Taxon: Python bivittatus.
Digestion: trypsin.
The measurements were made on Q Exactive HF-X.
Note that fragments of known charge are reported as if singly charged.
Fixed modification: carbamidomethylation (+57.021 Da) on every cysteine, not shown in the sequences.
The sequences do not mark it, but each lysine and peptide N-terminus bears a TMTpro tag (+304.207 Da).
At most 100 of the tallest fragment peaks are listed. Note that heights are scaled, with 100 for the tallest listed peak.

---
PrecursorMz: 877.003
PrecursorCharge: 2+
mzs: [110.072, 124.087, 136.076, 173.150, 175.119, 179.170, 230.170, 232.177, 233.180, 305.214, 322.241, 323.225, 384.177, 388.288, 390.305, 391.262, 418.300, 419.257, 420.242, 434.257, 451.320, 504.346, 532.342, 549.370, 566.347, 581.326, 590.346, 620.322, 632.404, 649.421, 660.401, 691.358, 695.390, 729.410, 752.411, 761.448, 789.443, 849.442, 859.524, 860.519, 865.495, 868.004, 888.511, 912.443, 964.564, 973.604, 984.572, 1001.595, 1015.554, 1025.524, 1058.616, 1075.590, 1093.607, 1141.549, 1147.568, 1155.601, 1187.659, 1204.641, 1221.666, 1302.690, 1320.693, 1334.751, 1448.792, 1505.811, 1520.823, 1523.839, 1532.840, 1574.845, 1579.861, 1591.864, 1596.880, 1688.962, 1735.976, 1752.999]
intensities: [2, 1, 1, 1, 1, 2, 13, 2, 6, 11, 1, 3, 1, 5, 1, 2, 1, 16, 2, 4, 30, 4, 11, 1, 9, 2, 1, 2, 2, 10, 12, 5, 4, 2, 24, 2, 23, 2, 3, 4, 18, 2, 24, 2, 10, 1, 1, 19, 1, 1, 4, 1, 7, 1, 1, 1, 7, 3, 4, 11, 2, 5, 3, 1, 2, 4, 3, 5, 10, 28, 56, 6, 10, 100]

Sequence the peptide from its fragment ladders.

Precursor record: m/z 877.003 | charge 2+ | neutral mass 1751.991 Da.

We read the y series from the C-terminus, starting from water plus a proton (19.018):
y1 451.320: +432.302 = K(+304.21)
y2 566.347: +115.027 = D
y3 695.390: +129.043 = E
y4 752.411: +57.021 = G
y5 865.495: +113.084 = L/I
y6 964.564: +99.069 = V
y7 1093.607: +129.043 = E
y8 1221.666: +128.059 = Q
y9 1334.751: +113.085 = L/I
From the last y ion to the intact peptide (MH+): 418.25 = N with the terminal +304.21

b ladder, starting at 1.007 for a proton, read from the N-terminus:
b1 419.257: +418.250 = N with the terminal +304.21
b2 532.342: +113.085 = L/I
b3 660.401: +128.059 = Q
b4 789.443: +129.042 = E
b5 888.511: +99.068 = V
b6 1001.595: +113.084 = L/I
b7 1058.616: +57.021 = G
b8 1187.659: +129.043 = E
b9 1302.690: +115.031 = D
From the final b ion to the full peptide (MH+, water subtracted): 432.30 = K(+304.21)

Answer: the peptide is NLQEVLGEDK, with calculated mass 1751.991 Da. Caveat: nothing in these steps tells L from I.

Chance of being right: 0.99
What each peak is: {"305.214": "whole tag", "391.262": "a1", "419.257": "b1", "451.320": "y1", "504.346": "a2", "532.342": "b2", "566.347": "y2", "632.404": "a3", "660.401": "b3", "695.390": "y3", "752.411": "y4", "761.448": "a4", "789.443": "b4", "860.519": "a5", "865.495": "y5", "868.004": "p-H2O++", "888.511": "b5", "964.564": "y6", "973.604": "a6", "984.572": "b6-NH3", "1001.595": "b6", "1058.616": "b7", "1075.590": "y7-H2O", "1093.607": "y7", "1187.659": "b8", "1204.641": "y8-NH3", "1221.666": "y8", "1302.690": "b9", "1334.751": "y9", "1752.999": "p"}